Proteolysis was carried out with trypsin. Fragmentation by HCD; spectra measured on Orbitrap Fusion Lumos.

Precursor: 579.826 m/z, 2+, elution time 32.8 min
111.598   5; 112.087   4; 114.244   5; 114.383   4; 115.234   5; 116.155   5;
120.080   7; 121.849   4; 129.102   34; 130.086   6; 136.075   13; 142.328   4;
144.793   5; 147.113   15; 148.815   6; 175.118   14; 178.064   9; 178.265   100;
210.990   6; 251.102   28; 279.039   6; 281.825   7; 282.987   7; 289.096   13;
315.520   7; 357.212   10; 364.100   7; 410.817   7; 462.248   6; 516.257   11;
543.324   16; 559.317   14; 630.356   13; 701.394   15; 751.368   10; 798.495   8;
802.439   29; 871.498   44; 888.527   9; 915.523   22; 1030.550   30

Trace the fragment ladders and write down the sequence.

From precursor m/z 579.826 and charge 2+, the neutral mass comes to 1157.637 Da.

y series, C-terminal residue first, counted from water plus a proton (19.018):
y1 175.118: +156.100 = R
y? 559.317: +384.199 = unidentified residues
y? 630.356: +71.039 = A
y? 701.394: +71.038 = A
y? 802.439: +101.045 = T
y? 915.523: +113.084 = L/I
y? 1030.550: +115.027 = D
From the last y ion up to MH+: 128.09 = K

The steps fix KDLTAA<gap 384.199>R, where a mass stands for residues that they leave open. Read L as L or I.

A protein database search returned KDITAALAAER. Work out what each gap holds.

Gap 384.199 -> LAAE (384.201)
Its calculated mass is 1157.640 Da, and the precursor gives 1157.637.

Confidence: 0.99
What each peak is:
imm(R-NH3) 112.087
y1 175.118
b3 357.212
y5 559.317
y6 630.356
y7 701.394
y8 802.439
y9 915.523
y10 1030.550